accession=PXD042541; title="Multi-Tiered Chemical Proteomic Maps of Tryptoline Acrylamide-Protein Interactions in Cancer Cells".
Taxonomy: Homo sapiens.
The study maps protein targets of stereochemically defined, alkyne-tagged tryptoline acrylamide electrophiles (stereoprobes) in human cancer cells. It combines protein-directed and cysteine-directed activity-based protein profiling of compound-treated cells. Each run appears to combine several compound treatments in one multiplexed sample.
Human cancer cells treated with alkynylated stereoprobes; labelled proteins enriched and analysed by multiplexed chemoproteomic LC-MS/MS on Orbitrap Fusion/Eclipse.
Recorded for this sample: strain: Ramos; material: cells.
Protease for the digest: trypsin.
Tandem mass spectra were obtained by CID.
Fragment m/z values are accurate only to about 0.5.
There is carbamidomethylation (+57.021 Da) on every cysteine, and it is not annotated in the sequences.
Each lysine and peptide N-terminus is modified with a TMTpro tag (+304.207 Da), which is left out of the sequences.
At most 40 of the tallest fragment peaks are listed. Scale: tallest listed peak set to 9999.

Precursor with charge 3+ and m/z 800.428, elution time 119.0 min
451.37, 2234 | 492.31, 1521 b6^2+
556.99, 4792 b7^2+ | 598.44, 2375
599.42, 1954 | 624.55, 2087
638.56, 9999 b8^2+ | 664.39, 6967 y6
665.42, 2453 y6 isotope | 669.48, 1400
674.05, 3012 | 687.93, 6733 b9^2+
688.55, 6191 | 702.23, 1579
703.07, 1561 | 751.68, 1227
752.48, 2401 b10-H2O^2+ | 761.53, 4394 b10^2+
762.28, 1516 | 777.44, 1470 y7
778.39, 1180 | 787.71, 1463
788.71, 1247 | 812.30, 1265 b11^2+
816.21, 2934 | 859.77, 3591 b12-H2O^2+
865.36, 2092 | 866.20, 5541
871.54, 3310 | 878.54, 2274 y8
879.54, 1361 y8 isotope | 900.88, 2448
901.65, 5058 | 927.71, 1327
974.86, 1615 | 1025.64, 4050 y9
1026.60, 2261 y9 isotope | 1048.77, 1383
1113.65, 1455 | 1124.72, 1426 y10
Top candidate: LLEHGEEYVFTLPSAYAR (strong)
Formula: C105[13C]7H168N24[15N]2O32 | Monoisotopic mass: 2398.2494 Da | Share of listed intensity explained: 50%